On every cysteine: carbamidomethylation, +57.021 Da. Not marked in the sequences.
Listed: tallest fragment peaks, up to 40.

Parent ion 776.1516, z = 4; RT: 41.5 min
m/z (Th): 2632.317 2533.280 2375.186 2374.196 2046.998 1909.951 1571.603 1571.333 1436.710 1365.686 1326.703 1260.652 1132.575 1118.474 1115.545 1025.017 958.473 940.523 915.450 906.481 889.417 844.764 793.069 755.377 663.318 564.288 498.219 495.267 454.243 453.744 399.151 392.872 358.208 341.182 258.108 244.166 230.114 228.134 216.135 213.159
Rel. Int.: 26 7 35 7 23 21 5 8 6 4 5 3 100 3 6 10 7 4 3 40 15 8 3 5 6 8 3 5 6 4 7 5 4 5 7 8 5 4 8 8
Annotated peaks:
| m/z | ion |
|---|---|
| 244.166 | y2 |
| 358.208 | y3 |
| 495.267 | y4 |
| 906.481 | y8 |
| 453.744 | y8++ |
| 1132.575 | y10 |
| 1260.652 | y11 |
| 1909.951 | y17 |
| 2046.998 | y18 |
| 2375.186 | y21 |
| 2632.317 | y24 |
| 213.159 | b2 |
| 915.450 | b25+++ |
| 341.182 | y3-NH3 |
| 1115.545 | y10-NH3 |
| 1436.710 | y26-NH3++ |
| 1025.017 | b19-H2O++ |
| 216.135 | int. SK |
| 228.134 | int. VQ |
| 230.114 | int. QE-CO |
| 258.108 | int. QE |
| 663.318 | int. PSVQHN |
Sequences that fit:
1. LVQETGVSQIHFAALCSKPEPSVQHNPK, good
Formula: C136H217N39O42S; Mass error: +0.3 ppm; Explained intensity: 75%; From protein: PF03932 family protein CutC (cutC, A0A0B7GXN4); Residues: 190-217; Neutral mass: 3100.577 Da; Residues the ladder does not order: L1-V2, Q3-E4, T5-V7, S8-I10, F12-S17, P19-E20, P21-Q24, P27-K28

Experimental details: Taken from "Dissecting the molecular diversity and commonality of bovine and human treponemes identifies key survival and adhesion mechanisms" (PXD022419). Recorded for this sample: organism: Treponema phagedenis; material: cell pellet. Enzyme: trypsin. Data were collected on Q Exactive.